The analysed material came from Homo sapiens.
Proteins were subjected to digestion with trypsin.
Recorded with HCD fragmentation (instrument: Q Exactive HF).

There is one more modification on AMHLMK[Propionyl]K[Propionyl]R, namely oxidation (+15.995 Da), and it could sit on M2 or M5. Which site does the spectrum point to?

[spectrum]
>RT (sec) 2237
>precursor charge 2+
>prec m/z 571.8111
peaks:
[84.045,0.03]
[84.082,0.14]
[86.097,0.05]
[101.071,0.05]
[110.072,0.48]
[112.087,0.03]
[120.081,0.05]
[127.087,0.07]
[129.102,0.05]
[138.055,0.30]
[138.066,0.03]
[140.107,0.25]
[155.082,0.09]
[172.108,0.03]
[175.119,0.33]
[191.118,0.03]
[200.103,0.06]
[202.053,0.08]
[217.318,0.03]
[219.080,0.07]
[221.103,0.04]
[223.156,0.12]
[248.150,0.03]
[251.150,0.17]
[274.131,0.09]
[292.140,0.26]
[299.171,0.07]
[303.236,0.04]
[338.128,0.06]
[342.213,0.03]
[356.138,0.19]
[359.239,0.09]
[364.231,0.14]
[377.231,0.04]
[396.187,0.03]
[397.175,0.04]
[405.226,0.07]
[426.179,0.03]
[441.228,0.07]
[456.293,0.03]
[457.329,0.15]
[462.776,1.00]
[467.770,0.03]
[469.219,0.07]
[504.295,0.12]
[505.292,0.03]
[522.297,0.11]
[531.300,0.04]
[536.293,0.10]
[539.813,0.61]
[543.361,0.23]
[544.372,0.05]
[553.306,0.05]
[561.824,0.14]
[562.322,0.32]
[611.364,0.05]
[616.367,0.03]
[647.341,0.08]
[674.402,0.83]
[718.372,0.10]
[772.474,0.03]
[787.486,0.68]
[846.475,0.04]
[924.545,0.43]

Site: M2. Peptide: AM[Oxidation]HLMK[Propionyl]K[Propionyl]R. Localization to M2 is in line with y6++ at 462.776, y4 at 674.402 and y5 at 787.486; localization to M5 is not.

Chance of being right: 0.90
Fragment ions:
* 86.097 = imm L/I
* 110.072 = imm H
* 112.087 = imm R-NH3
* 155.082 = b2-CH4SO
* 175.119 = y1
* 219.080 = b2
* 223.156 = internal HL-CO
* 251.150 = internal HL
* 292.140 = b3-CH4SO
* 338.128 = b3-H2O
* 342.213 = y2-NH3
* 356.138 = b3
* 359.239 = y2
* 405.226 = b4-CH4SO
* 441.228 = a4
* 462.776 = y6++
* 469.219 = b4
* 504.295 = y7-CH4SO++
* 536.293 = y7++
* 539.813 = p-CH4SO++
* 543.361 = y3
* 674.402 = y4
* 787.486 = y5
* 924.545 = y6